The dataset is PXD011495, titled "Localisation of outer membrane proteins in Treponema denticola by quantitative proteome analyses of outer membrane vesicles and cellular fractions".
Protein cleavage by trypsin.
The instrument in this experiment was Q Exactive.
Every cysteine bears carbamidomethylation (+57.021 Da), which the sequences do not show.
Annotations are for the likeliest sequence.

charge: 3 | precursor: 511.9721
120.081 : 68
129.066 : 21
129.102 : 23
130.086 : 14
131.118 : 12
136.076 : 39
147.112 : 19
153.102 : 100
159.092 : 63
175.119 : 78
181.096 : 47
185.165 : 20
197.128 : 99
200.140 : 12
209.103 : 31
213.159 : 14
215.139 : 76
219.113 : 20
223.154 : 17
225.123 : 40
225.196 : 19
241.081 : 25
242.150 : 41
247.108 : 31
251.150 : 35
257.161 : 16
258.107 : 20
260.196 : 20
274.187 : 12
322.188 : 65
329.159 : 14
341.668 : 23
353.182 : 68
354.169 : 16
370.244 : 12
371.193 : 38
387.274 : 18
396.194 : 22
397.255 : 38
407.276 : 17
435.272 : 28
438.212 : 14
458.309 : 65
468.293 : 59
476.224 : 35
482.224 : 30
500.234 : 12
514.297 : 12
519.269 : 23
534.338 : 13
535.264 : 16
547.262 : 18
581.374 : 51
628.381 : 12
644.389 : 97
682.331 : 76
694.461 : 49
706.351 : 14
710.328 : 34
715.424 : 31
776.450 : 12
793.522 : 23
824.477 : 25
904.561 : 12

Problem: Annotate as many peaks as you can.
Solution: 129.10 is y1-H2O; 130.09 is y1-NH3; 147.11 is y1; 215.14 is a2; 225.12 is b2-H2O; 260.20 is y2; 322.19 is internal IAH; 353.18 is b3-H2O; 354.17 is b3-NH3; 371.19 is b3; 397.26 is y3; 435.27 is internal LIAH; 468.29 is y4; 482.22 is b4-H2O; 500.23 is b4; 581.37 is y5; 694.46 is y6; 793.52 is y7; 904.56 is y8-NH3

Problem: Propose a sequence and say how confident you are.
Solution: ELQELQVLIAHLK (prob. 0.99)

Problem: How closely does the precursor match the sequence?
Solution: The error is +1.2 ppm relative to the theoretical m/z of 511.9715.

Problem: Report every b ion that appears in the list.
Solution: b3 and b4.

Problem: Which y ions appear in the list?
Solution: y1, y2, y3, y4, y5, y6 and y7.

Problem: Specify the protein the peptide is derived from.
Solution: DNA gyrase subunit A (gyrA, Q73QZ8), residues 447 to 459.